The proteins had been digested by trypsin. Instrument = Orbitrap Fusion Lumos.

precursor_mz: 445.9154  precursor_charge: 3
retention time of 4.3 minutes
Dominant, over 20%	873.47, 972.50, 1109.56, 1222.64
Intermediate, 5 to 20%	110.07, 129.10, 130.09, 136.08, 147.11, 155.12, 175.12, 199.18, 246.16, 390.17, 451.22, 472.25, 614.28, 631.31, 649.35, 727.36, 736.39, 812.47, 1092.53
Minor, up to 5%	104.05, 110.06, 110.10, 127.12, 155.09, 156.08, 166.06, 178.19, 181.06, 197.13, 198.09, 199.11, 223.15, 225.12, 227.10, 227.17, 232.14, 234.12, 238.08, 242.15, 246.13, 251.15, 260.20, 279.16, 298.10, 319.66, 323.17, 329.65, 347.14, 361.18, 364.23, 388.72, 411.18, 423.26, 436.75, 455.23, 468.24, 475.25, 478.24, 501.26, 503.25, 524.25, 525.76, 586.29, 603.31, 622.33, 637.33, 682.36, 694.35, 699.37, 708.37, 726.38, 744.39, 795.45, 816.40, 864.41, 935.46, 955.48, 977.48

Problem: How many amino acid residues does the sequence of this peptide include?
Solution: Number of residues: 11.

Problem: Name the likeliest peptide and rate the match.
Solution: ILHC[+57.0215]LARPEAR - 99%

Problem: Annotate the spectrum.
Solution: 110.07 [imm H] | 175.12 [y1] | 199.11 [internal PE-CO] | 199.18 [a2] | 223.15 [internal LH-CO] | 227.10 [internal PE] | 227.17 [b2] | 246.16 [y2] | 251.15 [internal LH] | 298.10 [internal HC[+57.0215]] | 364.23 [b3] | 411.18 [internal LHC[+57.0215]] | 472.25 [y4] | 478.24 [y8-NH3(2+)] | 603.31 [y10-NH3(2+)] | 682.36 [y6-NH3] | 795.45 [y7-NH3] | 812.47 [y7] | 955.48 [y8-NH3] | 972.50 [y8] | 1092.53 [y9-NH3] | 1109.56 [y9] | 1222.64 [y10]